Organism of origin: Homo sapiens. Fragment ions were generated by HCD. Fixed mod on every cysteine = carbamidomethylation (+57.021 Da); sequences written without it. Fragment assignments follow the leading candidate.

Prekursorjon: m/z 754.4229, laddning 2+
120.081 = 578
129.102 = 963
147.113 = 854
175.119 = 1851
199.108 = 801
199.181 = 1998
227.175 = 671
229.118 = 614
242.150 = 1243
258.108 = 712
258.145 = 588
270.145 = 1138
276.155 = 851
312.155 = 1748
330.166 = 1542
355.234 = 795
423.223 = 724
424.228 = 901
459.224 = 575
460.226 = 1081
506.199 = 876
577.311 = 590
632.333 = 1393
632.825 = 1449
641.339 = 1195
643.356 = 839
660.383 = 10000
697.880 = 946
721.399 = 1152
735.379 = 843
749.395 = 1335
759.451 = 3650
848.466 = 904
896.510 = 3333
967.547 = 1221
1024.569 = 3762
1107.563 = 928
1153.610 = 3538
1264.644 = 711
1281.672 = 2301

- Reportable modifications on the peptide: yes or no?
  Nope.

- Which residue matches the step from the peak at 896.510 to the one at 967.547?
  gap=71.037; residue=alanine (A); residue mass=71.037

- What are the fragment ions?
  660.38: y5 | 1024.57: y9 | 759.45: y6 | 1153.61: y10 | 896.51: y7 | 1281.67: y11 | 199.18: a2 | 175.12: y1 | 632.83: y11-NH3++ | 632.33: y11-H2O++ | 749.40: b7 | 242.15: internal LQ | 967.55: y8 | 641.34: y11++ | 721.40: a7 | 697.88: y12++ | 848.47: b8 | 643.36: y5-NH3 | 355.23: b3 | 258.11: internal QE | 1264.64: y11-NH3 | 227.18: b2 | 577.31: y10++ | 120.08: imm(F)

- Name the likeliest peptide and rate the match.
  1. LLQEGAHVPLQFR, high

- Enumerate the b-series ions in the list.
  b2, b3, b7 and b8.

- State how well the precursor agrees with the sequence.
  The m/z should be 754.4226 in theory, so the error is +0.4 ppm.

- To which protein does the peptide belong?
  Immunoglobulin superfamily member 1 (IGSF1, Q8N6C5), residues 906 to 918.